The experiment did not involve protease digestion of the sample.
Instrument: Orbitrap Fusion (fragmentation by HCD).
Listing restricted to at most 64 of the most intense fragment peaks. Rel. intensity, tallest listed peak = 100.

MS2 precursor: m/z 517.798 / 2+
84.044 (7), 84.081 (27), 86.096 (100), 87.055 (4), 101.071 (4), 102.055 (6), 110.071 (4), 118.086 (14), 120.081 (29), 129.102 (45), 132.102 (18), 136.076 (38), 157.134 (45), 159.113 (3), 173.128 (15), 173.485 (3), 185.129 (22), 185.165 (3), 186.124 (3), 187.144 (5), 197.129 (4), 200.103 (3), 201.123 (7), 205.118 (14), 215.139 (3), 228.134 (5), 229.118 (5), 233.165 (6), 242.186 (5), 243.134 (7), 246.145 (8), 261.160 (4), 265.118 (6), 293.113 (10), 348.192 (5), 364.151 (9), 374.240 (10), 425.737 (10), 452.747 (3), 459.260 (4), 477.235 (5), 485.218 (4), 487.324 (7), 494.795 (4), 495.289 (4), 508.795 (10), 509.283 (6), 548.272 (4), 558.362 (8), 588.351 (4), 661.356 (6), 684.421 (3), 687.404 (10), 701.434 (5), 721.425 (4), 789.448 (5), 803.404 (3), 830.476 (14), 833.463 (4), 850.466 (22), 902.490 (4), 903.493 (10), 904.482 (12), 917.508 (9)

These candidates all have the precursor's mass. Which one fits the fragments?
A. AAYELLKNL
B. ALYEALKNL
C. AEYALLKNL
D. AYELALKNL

B

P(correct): 99%
Peaks accounted for: 132.102 = y_1, 246.145 = y_2, 374.240 = y_3, 487.324 = y_4, 558.362 = y_5, 687.404 = y_6, 850.466 = y_7, 425.737 = y_7^2+, 185.129 = b_2, 348.192 = b_3, 477.235 = b_4, 548.272 = b_5, 661.356 = b_6, 789.448 = b_7, 903.493 = b_8, 228.134 = y_2-H2O, 229.118 = y_2-NH3, 157.134 = a_2, 508.795 = precursor-H2O^2+, 509.283 = precursor-NH3^2+, 242.186 = internal-LK, 265.118 = internal-YE-CO, 293.113 = internal-YE, 364.151 = internal-YEA, 84.044 = immonium E-H2O, 84.081 = immonium K-NH3, 86.096 = immonium L/I, 87.055 = immonium N, 102.055 = immonium E, 136.076 = immonium Y